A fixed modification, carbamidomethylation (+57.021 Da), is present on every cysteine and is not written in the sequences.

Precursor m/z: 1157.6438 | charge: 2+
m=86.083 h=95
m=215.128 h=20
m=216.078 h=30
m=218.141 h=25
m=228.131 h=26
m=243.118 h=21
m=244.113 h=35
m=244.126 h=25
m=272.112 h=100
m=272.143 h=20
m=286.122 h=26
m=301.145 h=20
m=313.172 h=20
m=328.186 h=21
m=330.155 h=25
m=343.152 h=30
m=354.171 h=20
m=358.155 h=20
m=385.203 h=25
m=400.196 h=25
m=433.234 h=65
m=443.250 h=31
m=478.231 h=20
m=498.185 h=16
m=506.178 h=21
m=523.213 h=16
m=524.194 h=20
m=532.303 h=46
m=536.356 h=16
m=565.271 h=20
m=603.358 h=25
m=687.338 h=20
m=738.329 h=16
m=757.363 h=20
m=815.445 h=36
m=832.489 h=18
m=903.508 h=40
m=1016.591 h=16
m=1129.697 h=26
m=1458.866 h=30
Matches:
1. DGVILNDESLELLAQTAVSQAK, 0.60
Peaks accounted for: [(433.234, "y4"), (532.303, "y5"), (385.203, "b4"), (244.126, "a3")]

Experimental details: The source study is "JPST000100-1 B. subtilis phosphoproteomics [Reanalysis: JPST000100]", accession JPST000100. In terms of species, the sample is from Bacillus subtilis. Recorded for this sample: extract: phosphopeptide enrichment. enzyme=trypsin. Acquisition was done on TripleTOF 5600.